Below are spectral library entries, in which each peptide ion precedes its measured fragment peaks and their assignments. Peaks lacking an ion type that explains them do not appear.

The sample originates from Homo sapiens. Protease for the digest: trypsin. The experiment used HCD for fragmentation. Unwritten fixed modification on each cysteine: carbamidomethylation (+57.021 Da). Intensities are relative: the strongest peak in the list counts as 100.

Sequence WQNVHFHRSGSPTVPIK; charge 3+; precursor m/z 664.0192
110.072|6 imm. H, 120.081|10 imm. F, 129.102|48 y1-18, 130.086|40 y1-17,
147.113|77 y1, 159.091|99 imm. W, 183.149|33 internal PI-28, 211.144|21 internal PI,
260.197|14 y2, 287.150|6 a2, 298.117|26 b2-17, 315.144|30 b2,
339.238|5 y3-18, 357.249|100 y3, 429.188|14 b3, 456.320|5 y4,
521.304|6 y10(2+), 528.253|6 b4, 589.833|11 y11(2+), 601.994|5 y16(3+),
625.308|5 b10(2+), 654.425|5 y6, 658.343|50 prec-17(3+), 659.817|4 b11-18(2+),
731.899|31 y13(2+), 758.862|24 b13-18(2+), 759.359|33 b13-17(2+), 767.868|28 b13(2+),
781.426|19 y14(2+), 808.397|17 b14-18(2+), 808.891|40 b14-17(2+), 812.377|6 b6,
817.401|45 b14(2+), 829.942|7 y15-17(2+), 838.453|52 y15(2+), 857.424|5 b15-17(2+),
885.498|5 y9, 893.966|9 y16-17(2+), 902.487|12 y16(2+), 913.957|6 b16-17(2+),
922.469|8 b16(2+)
Confidence: very high